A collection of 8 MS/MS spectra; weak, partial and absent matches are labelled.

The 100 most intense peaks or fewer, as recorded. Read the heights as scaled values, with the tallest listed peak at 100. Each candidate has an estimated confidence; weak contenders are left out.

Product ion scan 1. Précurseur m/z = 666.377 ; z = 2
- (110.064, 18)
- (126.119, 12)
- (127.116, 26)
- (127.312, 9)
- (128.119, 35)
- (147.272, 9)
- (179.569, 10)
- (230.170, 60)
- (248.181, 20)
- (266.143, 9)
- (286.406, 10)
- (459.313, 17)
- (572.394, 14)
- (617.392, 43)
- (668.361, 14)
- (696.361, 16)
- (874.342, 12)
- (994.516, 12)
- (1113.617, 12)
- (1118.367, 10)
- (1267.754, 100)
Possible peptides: not identified

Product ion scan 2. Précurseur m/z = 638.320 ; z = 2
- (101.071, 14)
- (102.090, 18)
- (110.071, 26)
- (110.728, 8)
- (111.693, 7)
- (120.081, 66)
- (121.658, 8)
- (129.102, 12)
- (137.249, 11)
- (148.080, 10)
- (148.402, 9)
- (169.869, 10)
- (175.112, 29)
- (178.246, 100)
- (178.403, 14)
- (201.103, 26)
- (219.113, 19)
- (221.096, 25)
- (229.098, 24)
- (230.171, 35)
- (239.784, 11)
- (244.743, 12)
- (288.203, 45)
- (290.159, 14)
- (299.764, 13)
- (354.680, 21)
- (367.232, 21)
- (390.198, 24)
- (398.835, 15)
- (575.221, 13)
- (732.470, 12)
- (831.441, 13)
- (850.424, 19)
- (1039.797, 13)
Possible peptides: none found

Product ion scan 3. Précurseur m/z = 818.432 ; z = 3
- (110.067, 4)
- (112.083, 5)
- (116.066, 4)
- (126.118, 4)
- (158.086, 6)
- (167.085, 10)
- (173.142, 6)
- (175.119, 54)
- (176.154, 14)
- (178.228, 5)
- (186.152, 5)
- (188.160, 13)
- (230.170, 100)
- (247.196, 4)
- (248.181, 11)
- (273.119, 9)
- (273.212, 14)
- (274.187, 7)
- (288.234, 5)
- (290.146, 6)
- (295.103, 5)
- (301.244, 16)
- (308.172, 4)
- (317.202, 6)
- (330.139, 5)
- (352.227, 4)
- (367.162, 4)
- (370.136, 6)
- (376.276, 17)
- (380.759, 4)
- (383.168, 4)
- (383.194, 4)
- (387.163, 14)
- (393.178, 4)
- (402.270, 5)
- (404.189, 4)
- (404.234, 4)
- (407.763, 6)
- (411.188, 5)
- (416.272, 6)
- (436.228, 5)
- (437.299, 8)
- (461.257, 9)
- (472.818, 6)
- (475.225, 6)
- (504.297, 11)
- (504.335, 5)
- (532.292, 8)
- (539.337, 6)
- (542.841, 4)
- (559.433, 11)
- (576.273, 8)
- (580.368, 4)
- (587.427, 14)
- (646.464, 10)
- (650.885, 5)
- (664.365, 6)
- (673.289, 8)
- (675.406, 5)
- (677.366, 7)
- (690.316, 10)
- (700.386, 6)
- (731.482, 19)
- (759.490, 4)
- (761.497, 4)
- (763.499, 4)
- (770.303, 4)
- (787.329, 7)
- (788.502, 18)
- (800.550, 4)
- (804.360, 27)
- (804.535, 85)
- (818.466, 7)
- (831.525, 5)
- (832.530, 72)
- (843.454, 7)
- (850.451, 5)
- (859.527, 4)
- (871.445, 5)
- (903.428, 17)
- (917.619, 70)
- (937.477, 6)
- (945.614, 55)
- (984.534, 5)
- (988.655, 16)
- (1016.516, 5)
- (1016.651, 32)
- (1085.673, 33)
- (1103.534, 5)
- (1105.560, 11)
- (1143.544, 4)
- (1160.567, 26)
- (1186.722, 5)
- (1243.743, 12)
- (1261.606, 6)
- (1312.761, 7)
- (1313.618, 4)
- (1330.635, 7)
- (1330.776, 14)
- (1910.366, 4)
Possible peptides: unassigned

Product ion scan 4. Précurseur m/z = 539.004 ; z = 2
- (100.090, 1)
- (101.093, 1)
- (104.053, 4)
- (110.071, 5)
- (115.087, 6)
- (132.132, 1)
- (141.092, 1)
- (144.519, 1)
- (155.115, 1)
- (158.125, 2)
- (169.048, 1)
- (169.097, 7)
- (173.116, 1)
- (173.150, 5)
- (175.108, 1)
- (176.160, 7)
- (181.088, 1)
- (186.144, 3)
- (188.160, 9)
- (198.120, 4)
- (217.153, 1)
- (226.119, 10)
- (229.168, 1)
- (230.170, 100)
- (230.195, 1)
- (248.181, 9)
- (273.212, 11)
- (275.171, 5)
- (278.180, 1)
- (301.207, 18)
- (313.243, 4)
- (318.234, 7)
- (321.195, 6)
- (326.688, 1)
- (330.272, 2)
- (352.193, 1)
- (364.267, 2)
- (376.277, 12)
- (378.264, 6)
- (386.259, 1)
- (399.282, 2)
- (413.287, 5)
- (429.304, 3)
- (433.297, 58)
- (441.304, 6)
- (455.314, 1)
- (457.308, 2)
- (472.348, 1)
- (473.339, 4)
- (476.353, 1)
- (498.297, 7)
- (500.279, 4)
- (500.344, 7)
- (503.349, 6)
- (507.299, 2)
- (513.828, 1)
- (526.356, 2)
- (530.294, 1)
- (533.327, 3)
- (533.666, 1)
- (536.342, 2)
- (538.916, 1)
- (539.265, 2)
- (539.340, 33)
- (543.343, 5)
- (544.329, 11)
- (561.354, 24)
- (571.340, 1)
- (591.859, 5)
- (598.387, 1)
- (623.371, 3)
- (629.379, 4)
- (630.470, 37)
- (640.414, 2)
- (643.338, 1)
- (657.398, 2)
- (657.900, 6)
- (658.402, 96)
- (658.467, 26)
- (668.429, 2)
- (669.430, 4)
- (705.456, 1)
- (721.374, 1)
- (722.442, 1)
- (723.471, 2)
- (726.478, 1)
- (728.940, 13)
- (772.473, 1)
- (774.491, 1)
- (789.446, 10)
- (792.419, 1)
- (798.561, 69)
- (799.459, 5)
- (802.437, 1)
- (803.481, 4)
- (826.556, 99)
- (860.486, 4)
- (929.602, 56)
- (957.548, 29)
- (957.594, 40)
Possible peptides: no peptide assigned

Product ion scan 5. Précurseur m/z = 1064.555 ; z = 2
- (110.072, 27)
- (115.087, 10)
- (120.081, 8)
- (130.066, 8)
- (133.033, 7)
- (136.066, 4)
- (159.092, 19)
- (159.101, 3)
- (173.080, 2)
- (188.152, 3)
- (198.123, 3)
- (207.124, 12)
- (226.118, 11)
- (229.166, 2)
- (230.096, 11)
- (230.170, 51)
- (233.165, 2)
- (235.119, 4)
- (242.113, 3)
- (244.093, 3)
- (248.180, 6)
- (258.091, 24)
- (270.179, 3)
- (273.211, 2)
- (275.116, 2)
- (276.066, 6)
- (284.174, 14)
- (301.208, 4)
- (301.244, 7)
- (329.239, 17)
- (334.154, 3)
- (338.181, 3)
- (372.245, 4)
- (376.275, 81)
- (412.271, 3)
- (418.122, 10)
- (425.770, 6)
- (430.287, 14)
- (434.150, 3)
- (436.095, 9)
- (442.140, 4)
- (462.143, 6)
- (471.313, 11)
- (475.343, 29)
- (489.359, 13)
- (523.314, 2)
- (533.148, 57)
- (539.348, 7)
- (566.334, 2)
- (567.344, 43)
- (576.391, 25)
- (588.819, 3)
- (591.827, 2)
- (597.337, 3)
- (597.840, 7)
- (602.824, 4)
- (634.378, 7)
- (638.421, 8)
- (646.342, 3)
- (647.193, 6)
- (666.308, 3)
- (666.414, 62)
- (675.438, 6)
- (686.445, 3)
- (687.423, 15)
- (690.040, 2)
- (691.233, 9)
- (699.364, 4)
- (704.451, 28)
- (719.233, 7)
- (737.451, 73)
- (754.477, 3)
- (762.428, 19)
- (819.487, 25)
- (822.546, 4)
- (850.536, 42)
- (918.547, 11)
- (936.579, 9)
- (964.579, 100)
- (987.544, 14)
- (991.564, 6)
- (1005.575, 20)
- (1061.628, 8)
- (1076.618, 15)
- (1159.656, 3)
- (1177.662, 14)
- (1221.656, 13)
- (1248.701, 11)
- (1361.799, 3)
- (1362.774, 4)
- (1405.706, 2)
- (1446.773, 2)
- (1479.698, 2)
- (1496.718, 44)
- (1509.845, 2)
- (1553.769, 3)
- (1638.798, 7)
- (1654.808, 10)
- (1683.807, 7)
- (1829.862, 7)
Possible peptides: unknown

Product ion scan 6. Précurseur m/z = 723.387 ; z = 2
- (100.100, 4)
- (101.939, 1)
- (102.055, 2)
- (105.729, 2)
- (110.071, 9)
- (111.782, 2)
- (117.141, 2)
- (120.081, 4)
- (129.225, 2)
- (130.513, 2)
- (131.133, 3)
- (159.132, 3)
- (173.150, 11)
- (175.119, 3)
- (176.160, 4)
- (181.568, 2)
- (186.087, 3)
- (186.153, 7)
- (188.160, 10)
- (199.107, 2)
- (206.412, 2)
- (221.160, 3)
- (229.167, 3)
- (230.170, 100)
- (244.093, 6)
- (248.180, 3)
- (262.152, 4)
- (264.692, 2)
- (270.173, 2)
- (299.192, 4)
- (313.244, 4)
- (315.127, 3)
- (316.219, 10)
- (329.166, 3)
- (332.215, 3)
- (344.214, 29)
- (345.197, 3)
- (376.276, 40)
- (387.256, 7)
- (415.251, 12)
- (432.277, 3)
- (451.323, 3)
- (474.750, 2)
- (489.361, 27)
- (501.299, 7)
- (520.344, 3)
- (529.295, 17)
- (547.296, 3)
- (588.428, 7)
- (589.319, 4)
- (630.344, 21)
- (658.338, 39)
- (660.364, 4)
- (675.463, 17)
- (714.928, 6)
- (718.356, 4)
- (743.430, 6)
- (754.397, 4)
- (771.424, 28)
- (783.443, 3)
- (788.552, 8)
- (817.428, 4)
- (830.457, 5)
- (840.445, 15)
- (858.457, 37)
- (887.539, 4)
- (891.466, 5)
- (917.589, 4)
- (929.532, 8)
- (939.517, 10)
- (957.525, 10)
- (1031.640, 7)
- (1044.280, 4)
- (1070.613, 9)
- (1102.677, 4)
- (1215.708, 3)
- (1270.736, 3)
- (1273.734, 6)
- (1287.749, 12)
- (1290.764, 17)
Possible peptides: no reliable match

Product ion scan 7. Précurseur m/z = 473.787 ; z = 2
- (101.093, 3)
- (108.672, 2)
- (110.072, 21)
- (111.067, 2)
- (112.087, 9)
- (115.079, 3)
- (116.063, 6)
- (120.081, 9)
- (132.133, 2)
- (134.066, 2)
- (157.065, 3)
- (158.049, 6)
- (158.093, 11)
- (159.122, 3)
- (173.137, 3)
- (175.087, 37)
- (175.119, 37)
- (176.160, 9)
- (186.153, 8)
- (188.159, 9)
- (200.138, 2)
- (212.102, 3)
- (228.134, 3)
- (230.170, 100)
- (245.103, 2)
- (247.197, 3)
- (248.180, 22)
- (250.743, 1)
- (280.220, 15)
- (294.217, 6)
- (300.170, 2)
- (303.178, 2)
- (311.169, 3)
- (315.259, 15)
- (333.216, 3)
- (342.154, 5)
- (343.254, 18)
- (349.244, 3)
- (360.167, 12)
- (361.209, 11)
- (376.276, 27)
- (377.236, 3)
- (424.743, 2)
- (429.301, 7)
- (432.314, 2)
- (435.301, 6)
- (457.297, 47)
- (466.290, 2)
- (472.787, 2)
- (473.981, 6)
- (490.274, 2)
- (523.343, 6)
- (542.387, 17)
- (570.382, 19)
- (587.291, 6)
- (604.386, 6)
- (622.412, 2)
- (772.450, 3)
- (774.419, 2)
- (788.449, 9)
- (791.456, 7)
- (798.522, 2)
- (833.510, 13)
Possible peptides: unidentified

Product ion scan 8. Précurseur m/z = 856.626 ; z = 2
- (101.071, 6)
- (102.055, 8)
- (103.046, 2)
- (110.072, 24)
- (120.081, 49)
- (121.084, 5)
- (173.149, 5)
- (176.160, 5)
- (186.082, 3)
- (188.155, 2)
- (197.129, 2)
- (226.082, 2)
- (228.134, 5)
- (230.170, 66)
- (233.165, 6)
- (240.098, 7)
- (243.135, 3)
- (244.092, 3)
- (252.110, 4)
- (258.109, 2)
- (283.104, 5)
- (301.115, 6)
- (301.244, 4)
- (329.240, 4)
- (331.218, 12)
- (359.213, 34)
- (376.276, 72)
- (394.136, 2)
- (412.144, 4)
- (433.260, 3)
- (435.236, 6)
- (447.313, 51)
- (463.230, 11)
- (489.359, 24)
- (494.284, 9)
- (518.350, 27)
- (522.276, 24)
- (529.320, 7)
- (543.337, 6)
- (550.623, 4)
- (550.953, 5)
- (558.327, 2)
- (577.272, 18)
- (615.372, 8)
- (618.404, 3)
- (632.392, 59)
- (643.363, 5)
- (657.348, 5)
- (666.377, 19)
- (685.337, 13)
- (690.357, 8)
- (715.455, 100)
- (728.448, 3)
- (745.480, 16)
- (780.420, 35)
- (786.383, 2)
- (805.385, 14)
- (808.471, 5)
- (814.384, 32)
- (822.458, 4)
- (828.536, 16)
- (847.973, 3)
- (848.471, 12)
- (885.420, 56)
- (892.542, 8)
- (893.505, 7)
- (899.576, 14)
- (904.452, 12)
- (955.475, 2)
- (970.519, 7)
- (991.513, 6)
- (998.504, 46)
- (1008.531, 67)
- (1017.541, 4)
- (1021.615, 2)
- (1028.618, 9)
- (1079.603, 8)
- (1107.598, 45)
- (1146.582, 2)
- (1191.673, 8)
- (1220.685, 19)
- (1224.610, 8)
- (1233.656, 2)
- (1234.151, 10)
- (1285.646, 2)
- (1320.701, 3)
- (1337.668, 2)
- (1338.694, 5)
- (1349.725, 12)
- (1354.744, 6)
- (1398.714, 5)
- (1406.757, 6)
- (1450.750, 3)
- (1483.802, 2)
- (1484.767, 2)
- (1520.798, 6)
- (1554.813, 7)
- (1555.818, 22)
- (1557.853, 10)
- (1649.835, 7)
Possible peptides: no confident match

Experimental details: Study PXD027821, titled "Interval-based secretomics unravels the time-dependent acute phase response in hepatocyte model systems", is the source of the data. The specimen is from Homo sapiens. The study measures time-resolved protein secretion of the hepatocyte cell lines HepG2 and HepaRG after acute-phase stimulation with IL1b or IL6, using short serum-free collection windows over several days. It also tests ADAM and matrix metalloprotease inhibitors, such as TAPI-0, for their effect on cell surface shedding. Samples were multiplexed with TMT labels. Proteolysis was carried out with trypsin. Measured on Q Exactive.